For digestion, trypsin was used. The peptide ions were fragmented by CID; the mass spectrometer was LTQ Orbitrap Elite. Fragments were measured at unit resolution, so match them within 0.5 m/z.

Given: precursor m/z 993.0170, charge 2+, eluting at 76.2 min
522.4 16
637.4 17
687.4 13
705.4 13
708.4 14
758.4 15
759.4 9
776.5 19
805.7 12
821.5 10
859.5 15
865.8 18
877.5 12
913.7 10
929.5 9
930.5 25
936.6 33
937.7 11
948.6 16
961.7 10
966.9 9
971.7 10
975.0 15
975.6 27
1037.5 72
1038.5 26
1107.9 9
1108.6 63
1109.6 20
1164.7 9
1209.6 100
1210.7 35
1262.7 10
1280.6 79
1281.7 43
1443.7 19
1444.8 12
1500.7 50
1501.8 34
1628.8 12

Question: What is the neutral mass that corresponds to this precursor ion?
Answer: The expression (m/z − 1.00728) × 2 evaluates to 1984.019 Da.

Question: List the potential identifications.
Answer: AAVMQGFATATDLADYLVK (90%)

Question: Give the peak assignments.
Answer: 1209.6 (y11+), 1280.6 (y12+), 1037.5 (y9+), 1108.6 (y10+), 1281.7 (y12+ M+1), 1210.7 (y11+ M+1), 936.6 (y8+), 1038.5 (y9+ M+1), 930.5 (b10-H2O+), 1109.6 (y10+ M+1), 776.5 (b8+), 637.4 (y5+), 948.6 (b10+), 522.4 (y4+), 758.4 (b8-H2O+), 859.5 (b9-H2O+), 708.4 (y6+), 687.4 (b7-H2O+), 705.4 (b7+), 877.5 (b9+), 937.7 (y8+ M+1), 1262.7 (y12-H2O+), 821.5 (y7+), 1164.7 (b12+)